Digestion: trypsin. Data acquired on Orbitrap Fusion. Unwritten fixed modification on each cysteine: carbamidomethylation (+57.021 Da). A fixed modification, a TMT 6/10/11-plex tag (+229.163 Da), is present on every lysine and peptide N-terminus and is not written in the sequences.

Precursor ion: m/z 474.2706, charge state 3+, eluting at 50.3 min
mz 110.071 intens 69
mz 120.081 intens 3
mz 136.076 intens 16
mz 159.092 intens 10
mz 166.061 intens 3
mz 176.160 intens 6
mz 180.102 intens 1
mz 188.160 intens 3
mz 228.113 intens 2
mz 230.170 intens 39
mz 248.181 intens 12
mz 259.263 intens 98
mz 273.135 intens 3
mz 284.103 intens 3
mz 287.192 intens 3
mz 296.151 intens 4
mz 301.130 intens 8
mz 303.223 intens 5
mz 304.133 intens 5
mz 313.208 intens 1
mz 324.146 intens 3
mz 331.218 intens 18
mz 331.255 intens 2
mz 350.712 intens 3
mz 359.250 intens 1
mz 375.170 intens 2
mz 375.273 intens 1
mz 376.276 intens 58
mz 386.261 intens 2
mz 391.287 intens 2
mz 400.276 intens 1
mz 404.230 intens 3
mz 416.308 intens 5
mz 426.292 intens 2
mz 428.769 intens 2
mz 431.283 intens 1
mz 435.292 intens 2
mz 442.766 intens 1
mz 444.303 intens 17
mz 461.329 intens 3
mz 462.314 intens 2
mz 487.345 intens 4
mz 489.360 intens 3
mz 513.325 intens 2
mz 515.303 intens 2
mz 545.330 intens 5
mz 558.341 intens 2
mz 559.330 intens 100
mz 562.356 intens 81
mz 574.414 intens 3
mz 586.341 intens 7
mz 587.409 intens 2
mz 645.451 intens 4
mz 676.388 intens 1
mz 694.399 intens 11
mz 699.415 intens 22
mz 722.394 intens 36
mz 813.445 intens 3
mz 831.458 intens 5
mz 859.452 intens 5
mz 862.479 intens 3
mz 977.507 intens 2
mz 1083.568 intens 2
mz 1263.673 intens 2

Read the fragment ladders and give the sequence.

A precursor at m/z 474.2706 with charge 3+ means a neutral mass of 1419.790 Da.

y series, C-terminal end first, starting from the mass of water plus a proton (19.018):
y1 376.276: +357.258 = K(+229.16)
y2 562.356: +186.080 = W
y3 699.415: +137.059 = H
y4 862.479: +163.064 = Y
y5 977.507: +115.028 = D
From the last y ion to the whole peptide (MH+): 443.29 = maybe L/I + T, after taking off the terminal +229.16; order not shown

b series | from N-terminus | start H+ (1.007):
b1 331.218: +330.211 = T with the terminal +229.16
b2 444.303: +113.085 = L/I
b3 559.330: +115.027 = D
b4 722.394: +163.064 = Y
b5 859.452: +137.058 = H
(MH+ - H2O) less the final b ion: 543.33 = maybe K(+229.16) + W; order not shown

TIDYHWK matches; calculated mass 1419.792 Da. The mass differences alone cannot distinguish L from I.

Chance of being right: 99%
Peaks accounted for:
* 110.071 = imm(H)
* 136.076 = imm(Y)
* 159.092 = imm(W)
* 230.170 = tag ion
* 273.135 = int. YH-CO
* 296.151 = int. HW-CO
* 301.130 = int. YH
* 303.223 = a1
* 324.146 = int. HW
* 331.218 = b1
* 359.250 = y1-NH3
* 376.276 = y1
* 416.308 = a2
* 426.292 = b2-H2O
* 444.303 = b2
* 545.330 = y2-NH3
* 559.330 = b3
* 562.356 = y2
* 694.399 = a4
* 699.415 = y3
* 722.394 = b4
* 831.458 = a5
* 859.452 = b5
* 862.479 = y4
* 977.507 = y5